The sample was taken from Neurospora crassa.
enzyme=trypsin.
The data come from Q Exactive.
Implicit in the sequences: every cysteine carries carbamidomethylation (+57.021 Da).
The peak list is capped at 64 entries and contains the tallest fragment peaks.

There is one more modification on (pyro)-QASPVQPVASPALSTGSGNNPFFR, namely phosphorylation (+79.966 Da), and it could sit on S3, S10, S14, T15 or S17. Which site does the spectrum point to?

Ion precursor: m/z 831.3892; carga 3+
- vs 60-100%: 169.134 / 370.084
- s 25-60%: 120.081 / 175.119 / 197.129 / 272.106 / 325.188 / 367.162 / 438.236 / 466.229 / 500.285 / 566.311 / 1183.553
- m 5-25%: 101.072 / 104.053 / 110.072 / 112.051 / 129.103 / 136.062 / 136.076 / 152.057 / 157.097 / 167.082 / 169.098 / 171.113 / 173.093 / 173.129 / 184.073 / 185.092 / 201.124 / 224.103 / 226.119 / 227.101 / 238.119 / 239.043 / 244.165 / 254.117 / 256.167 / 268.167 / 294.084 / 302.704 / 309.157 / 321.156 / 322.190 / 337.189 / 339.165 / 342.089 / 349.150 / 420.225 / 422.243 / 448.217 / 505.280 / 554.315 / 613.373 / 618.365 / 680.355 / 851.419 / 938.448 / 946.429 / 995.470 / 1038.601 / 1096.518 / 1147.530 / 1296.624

For y(11)+ at 1183.553 and y(12)+ at 1296.624, S10 gives a match and placement on S14 gives none. Placement on S10 fits y(10)+ at 1096.518, y(11)+ at 1183.553 and y(12)+ at 1296.624; placement on T15 does not. Supporting ion data: b(4)+ at 367.162 and b(5)+ at 466.229. Fit: S10, not S3. The modification is placed on S10, which gives (pyro)-QASPVQPVAS(ph)PALSTGSGNNPFFR.

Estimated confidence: high, 98%
Peak assignments: 175.119 -> y(1)+ | 322.190 -> y(2)+ | 566.311 -> y(4)+ | 680.355 -> y(5)+ | 851.419 -> y(7)+ | 938.448 -> y(8)+ | 995.470 -> y(9)+ | 1096.518 -> y(10)+ | 1183.553 -> y(11)+ | 1296.624 -> y(12)+ | 367.162 -> b(4)+ | 466.229 -> b(5)+ | 349.150 -> b(4)-H2O+ | 448.217 -> b(5)-H2O+ | 339.165 -> a(4)+ | 438.236 -> a(5)+ | 268.167 -> PVA internal | 325.188 -> PVQ internal | 422.243 -> PVQP internal | 101.072 -> imm Q | 120.081 -> imm F